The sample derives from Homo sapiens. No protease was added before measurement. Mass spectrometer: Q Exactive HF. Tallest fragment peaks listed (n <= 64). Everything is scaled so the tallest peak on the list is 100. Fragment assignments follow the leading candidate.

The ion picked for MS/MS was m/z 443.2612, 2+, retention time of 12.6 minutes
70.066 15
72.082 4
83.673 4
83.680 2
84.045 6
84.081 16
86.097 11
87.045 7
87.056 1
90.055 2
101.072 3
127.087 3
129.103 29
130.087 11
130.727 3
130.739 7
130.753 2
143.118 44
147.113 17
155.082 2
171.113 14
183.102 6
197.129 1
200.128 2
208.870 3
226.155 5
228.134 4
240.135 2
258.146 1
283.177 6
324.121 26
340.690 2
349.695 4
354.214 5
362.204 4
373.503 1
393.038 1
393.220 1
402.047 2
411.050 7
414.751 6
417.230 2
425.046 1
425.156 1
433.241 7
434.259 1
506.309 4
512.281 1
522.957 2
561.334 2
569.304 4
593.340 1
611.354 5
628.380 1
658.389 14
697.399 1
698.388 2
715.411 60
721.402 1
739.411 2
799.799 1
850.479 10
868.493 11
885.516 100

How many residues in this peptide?
Residue count: 9.

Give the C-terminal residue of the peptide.
Lysine, K.

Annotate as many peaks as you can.
mz,ion
147.113,y1 +K
362.204,y3 +SQ
433.241,y4 +A
561.334,y5 +K
658.389,y6 +P
715.411,y7 +G
414.751,y8^2+ +L
171.113,b2 +GL
228.134,b3 +G
611.354,b7
739.411,b8 +Q
129.103,y1-18
130.087,y1-17
258.146,y2-17
697.399,y7-18
698.388,y7-17
349.695,y7-17^2+
506.309,b6-18
593.340,b7-18
721.402,b8-18
143.118,a2
434.259,prec-18^2+
885.516,prec
127.087,internal GP-28
155.082,internal GP
226.155,internal PK
283.177,internal GPK
354.214,internal GPKA
512.281,internal PKASQ
70.066,immonium P
84.045,immonium Q-17
84.081,immonium K-17
86.097,immonium L/I
101.072,immonium Q

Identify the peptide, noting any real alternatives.
GLGPKASQK (0.99)

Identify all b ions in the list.
b2, b3, b7 and b8.

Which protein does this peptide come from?
H/ACA ribonucleoprotein complex subunit DKC1 (DKC1, O60832), residues 381 to 389.